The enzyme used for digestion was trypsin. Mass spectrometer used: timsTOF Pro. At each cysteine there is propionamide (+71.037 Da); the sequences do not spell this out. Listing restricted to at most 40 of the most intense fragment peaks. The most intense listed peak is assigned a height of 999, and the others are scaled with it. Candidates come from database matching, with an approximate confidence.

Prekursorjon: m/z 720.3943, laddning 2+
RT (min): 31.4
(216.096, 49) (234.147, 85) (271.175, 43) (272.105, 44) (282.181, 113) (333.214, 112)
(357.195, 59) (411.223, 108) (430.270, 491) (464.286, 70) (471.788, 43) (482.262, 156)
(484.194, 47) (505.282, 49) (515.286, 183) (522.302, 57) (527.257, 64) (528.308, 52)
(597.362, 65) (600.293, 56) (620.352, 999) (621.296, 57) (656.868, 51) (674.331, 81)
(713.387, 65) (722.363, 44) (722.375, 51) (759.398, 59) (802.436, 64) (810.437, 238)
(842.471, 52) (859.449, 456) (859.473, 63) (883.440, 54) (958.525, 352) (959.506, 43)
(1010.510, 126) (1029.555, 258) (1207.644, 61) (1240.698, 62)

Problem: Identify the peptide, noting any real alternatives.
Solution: AEPLAVGKEDPVSK
Confidence: 99%

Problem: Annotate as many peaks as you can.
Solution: 234.15 [y2+] | 282.18 [internal PLA] | 333.21 [y3+] | 411.22 [b4+] | 430.27 [y4+] | 482.26 [b5+] | 515.29 [y10++] | 620.35 [y12++] | 674.33 [y6+] | 802.44 [y7+] | 859.45 [y8+] | 958.53 [y9+] | 1010.51 [b10+] | 1029.56 [y10+]

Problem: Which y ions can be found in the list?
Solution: y2, y3, y4, y6, y7, y8, y9, y10 and y12.

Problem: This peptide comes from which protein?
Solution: G protein-regulated inducer of neurite outgrowth 1 (GPRIN1, Q7Z2K8), residues 543 to 556.

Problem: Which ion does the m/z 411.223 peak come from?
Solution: The peak at m/z 411.223 belongs to b4+, i.e. the first 4 residues (AEPL), charge 1+.